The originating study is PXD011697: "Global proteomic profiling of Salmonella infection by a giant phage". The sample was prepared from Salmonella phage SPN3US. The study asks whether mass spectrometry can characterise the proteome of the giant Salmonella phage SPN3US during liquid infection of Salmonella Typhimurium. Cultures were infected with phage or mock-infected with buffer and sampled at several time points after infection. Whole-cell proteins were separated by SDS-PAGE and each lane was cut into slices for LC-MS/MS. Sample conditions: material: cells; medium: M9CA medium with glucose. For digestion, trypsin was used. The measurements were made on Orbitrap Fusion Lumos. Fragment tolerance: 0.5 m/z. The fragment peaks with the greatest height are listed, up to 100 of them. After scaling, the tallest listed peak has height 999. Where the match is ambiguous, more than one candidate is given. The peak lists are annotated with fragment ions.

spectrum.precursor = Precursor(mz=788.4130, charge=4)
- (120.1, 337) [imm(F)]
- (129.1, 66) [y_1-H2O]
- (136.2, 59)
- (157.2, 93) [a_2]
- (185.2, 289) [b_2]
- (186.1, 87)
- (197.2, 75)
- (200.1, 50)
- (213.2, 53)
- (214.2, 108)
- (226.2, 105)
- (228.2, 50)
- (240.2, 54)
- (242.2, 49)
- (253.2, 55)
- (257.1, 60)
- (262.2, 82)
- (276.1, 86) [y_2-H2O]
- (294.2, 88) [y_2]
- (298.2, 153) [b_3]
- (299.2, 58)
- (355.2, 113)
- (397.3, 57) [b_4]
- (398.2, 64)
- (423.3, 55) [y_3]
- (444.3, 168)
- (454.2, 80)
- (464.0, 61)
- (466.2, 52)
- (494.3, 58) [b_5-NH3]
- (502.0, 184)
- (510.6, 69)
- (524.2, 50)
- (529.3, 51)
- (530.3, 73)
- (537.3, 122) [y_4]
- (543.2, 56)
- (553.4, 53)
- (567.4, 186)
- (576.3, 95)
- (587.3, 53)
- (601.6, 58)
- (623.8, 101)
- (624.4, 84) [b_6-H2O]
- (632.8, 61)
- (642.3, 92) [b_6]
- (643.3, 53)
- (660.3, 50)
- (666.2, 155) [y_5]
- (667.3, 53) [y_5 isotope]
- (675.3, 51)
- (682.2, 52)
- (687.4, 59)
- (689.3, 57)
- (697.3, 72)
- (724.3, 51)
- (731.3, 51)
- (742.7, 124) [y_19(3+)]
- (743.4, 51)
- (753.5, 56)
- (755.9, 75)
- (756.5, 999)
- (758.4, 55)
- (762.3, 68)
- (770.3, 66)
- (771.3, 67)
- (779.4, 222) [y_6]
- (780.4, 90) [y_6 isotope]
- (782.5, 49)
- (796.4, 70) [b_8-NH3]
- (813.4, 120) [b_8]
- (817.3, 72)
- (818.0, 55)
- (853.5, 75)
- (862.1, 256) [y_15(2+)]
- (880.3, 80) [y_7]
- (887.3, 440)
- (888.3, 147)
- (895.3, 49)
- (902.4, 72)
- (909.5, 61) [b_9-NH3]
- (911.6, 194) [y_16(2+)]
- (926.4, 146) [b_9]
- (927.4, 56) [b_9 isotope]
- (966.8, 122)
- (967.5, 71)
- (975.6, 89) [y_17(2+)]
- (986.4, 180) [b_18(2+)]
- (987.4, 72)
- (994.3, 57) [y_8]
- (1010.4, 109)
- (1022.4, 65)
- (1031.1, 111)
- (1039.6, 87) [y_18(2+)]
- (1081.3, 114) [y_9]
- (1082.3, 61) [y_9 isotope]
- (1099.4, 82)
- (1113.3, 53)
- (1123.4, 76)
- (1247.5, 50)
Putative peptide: IAIVNMGNLFQQVAQK[+57.0215]TGVSNTLENEFK
Estimated confidence: 70%
Runners-up: something else (30%)